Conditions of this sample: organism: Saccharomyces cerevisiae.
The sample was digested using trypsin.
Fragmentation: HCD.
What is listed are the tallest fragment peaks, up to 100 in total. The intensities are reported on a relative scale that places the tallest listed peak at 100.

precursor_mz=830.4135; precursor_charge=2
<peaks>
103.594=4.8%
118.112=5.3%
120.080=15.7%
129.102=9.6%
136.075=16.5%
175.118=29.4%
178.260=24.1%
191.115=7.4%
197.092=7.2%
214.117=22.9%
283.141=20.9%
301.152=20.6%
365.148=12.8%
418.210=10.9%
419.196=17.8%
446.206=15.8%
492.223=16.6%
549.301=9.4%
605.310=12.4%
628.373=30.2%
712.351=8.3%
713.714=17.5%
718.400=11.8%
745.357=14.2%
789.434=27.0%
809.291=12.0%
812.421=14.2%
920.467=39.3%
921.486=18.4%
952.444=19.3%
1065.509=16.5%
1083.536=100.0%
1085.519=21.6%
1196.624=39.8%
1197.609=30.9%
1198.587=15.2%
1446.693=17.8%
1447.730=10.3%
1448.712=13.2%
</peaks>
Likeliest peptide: VNSYIYMALIMADR - confident
Mods: none | Elemental formula: C74H118N18O21S2 | Calculated mass: 1658.8160 Da | Intensity explained: 56% | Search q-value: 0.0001 | Precursor neutral mass: 1658.812 Da
Peak identities:
1083.536 → y9
1196.624 → y10
920.467 → y8
175.118 → y1
789.434 → y7
214.117 → b2
283.141 → b3-H2O
301.152 → b3
1446.693 → y12
492.223 → y4
136.075 → Y immonium
1065.509 → y9-H2O
446.206 → b4-H2O
365.148 → int NSY
605.310 → y5
718.400 → y6
197.092 → b2-NH3